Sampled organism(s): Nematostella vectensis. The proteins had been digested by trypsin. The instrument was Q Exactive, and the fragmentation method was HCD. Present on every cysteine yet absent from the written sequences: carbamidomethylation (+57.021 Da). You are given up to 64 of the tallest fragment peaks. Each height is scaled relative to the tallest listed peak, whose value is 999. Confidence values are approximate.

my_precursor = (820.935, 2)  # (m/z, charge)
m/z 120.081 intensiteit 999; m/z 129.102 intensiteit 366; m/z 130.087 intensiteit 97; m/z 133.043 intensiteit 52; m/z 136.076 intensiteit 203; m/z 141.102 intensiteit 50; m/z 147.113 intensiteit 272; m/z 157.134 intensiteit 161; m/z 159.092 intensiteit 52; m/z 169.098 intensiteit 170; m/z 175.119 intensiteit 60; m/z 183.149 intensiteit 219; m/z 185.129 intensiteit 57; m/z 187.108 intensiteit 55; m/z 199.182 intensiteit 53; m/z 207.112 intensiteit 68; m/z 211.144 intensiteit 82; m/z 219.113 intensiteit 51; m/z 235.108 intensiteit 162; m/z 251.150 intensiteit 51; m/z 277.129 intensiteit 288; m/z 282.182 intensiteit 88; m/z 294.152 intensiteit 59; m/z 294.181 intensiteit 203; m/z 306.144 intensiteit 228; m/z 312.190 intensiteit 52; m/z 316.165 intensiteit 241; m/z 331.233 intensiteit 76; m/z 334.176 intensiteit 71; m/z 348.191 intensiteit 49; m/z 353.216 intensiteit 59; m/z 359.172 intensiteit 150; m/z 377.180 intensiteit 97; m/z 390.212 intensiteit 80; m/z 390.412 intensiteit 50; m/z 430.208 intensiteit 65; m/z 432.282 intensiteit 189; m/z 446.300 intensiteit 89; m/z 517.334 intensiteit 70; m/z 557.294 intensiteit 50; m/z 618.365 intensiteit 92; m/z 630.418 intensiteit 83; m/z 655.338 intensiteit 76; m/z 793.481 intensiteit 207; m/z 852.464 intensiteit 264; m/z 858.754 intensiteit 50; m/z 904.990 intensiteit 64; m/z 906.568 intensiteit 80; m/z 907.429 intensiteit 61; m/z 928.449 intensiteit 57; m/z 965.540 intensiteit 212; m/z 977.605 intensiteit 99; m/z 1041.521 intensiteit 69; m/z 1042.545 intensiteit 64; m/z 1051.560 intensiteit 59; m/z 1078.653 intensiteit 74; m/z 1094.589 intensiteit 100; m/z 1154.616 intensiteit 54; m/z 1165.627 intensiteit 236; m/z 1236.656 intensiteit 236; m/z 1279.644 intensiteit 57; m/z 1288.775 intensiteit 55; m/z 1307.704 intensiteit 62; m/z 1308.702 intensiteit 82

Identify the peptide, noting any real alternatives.
VSFAAAELSFWTAIK
Chance of being right: 99%

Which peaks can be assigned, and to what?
[(120.081, "imm. F"), (129.102, "y1-18"), (130.087, "y1-17"), (147.113, "y1"), (157.134, "internal-AI-28"), (159.092, "imm. W"), (169.098, "b2-18"), (185.129, "internal-AI"), (187.108, "b2"), (207.112, "internal-SF-28"), (219.113, "internal-FA"), (235.108, "internal-SF"), (306.144, "internal-SFA"), (316.165, "b3-18"), (331.233, "y3"), (334.176, "b3"), (348.191, "internal-LSF"), (359.172, "internal-WTA"), (377.180, "internal-SFAA"), (432.282, "y4"), (618.365, "y5"), (852.464, "y7"), (965.540, "y8"), (1094.589, "y9"), (1165.627, "y10"), (1236.656, "y11"), (1307.704, "y12"), (1308.702, "y12 13C")]

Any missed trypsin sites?
No site was missed.

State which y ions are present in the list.
y1, y3, y4, y5, y7, y8, y9, y10, y11 and y12.